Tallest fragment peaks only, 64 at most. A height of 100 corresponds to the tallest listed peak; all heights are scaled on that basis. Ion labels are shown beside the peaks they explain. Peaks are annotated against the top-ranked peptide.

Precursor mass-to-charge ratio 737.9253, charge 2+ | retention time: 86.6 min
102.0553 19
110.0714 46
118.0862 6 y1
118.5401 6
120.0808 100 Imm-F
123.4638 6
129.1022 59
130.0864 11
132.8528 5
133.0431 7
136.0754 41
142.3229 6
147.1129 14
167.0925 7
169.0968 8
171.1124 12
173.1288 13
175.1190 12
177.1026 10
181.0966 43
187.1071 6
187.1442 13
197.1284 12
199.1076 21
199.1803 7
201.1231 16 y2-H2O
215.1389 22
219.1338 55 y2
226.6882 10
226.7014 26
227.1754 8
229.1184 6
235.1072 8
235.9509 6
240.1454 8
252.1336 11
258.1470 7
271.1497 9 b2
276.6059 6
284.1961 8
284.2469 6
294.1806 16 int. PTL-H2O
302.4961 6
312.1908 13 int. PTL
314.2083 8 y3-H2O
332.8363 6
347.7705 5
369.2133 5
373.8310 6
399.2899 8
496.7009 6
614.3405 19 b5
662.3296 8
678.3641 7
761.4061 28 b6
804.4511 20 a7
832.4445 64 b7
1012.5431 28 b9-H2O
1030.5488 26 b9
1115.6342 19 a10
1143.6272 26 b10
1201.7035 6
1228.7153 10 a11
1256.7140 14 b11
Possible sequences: {"RNPFVFAPTLLTV": "very strong, 99%"}
PTMs: none
Calculated monoisotopic mass: 1473.8344 Da
Error: +1.1 ppm
Share of listed intensity explained: 45%
Backbone bonds with an ion: 8 of 12
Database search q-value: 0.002
Protein's organism: Homo sapiens
Termini: one end was not made by the enzyme
Order not fixed by the main ion series: R1-N2, P3-V5, P8-T9

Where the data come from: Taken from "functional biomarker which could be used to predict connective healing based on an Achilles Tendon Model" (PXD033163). The sample derives from Homo sapiens. Conditions of this sample: material: Achilles tendon biopsy; clinical group: acute Achilles tendon rupture; method: C18 nanoLC, Q Exactive HF, data-dependent HCD. The proteins were cleaved with trypsin. Peptides were fragmented with HCD.